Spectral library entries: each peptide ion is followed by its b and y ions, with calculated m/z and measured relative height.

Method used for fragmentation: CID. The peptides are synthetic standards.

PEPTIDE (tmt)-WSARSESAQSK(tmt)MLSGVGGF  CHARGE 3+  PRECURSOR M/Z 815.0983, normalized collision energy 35
280.129 8 y3
365.714 11 b4 2+
409.230 5 b5 2+
416.250 13 b1
436.219 3 y5
473.751 34 b6 2+
503.282 18 b2
517.267 8 b7 2+
523.251 11 y6
552.785 8 b8 2+
574.319 13 b3
606.336 3 y10 2+
616.815 24 b9 2+
636.335 8 y7
660.331 24 b10 2+
670.366 84 y11 2+
705.884 8 y12 2+
730.420 11 b4
749.400 13 y13 2+
767.376 53 y8
817.452 3 b5
838.960 39 b11 2+
904.480 79 b12 2+
935.488 8 y16 2+
946.494 29 b6
961.022 63 b13 2+
971.007 11 y17 2+
1004.538 63 b14 2+
1014.523 66 y18 2+
1033.526 100 b7
1082.583 32 b16 2+
1104.564 8 b8
1111.094 24 b17 2+
1124.634 11 y9
1139.604 13 b18 2+
1211.666 16 y10
1232.622 8 b9
1319.654 3 b10
1339.724 5 y11
1410.761 5 y12
1497.793 11 y13

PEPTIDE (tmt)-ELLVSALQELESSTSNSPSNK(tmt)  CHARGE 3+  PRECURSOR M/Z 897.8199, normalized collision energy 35
359.213 3 b1
376.276 41 y1
381.221 3 y5 2+
472.297 8 b2
481.759 5 y7 2+
490.319 21 y2
532.283 3 y8 2+
575.799 6 y9 2+
577.351 10 y3
585.381 13 b3
619.315 10 y10 2+
674.403 100 y4
684.449 37 b4
740.378 10 y12 2+
761.435 44 y5
771.481 44 b5
804.899 10 y13 2+
842.518 21 b6
868.929 44 y14 2+
875.478 87 y6
925.471 8 y15 2+
955.603 16 b7
960.989 5 y16 2+
962.510 29 y7
1004.505 5 y17 2+
1054.039 2 y18 2+
1063.558 11 y8
1083.661 13 b8
1110.581 5 y19 2+
1150.590 14 y9
1167.124 3 y20 2+
1212.704 16 b9
1237.622 6 y10
1325.788 11 b10
1366.665 5 y11
1454.830 10 b11
1541.862 5 b12
1931.017 3 b16

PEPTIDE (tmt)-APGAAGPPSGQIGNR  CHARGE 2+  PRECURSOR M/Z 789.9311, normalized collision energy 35
301.207 30 b1
346.183 2 y3
398.260 1 b2
455.282 4 b3
459.267 3 y4
463.246 6 y9 2+
526.319 12 b4
527.275 3 y11 2+
587.326 1 y5
597.356 18 b5
639.831 57 y14 2+
644.347 3 y6
654.377 21 b6
731.379 2 y7
751.430 2 b7
828.432 4 y8
925.485 26 y9
935.515 2 b9
982.506 30 y10
992.536 2 b10
1053.544 16 y11
1120.595 6 b11
1124.581 4 y12
1181.602 4 y13
1233.679 6 b12
1278.655 100 y14
1290.700 2 b13
1404.743 5 b14

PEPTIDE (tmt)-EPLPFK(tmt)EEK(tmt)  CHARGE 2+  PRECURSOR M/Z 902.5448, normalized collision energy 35
359.213 26 b1
376.276 12 y1
456.266 6 b2
496.313 1 y4 2+
505.318 8 y2
569.350 21 b3
569.847 3 y5 2+
585.868 2 b6 2+
618.374 43 y6 2+
634.361 7 y3
650.389 4 b7 2+
674.916 2 y7 2+
714.911 12 b8 2+
723.442 100 y8 2+
813.471 5 b5
991.619 7 y4
1138.687 2 y5
1170.729 6 b6
1235.740 41 y6
1299.771 10 b7
1348.824 2 y7
1428.814 13 b8
1445.877 70 y8

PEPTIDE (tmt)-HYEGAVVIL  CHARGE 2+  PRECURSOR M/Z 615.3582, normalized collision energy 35
245.186 4 y2
344.254 1 y3
394.200 3 b5 2+
443.323 1 y4
443.735 33 b6 2+
493.269 100 b7 2+
549.811 65 b8 2+
571.381 2 y6
787.394 3 b5
886.462 9 b6
985.530 17 b7

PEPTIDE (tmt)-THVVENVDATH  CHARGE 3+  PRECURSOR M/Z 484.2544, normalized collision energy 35
156.077 12 y1
234.642 9 b2 2+
257.124 5 y2
271.632 1 y5 2+
284.176 46 b3 2+
328.162 20 y3
328.654 5 y6 2+
331.218 2 b1
333.710 72 b4 2+
393.175 5 y7 2+
398.232 80 b5 2+
442.709 25 y8 2+
443.188 56 y4
455.253 83 b6 2+
468.277 100 b2
492.243 3 y9 2+
504.787 45 b7 2+
542.257 14 y5
562.301 47 b8 2+
567.345 42 b3
597.819 32 b9 2+
648.343 23 b10 2+
656.300 39 y6
666.414 11 b4
785.342 49 y7
795.456 4 b5
884.411 18 y8
909.499 1 b6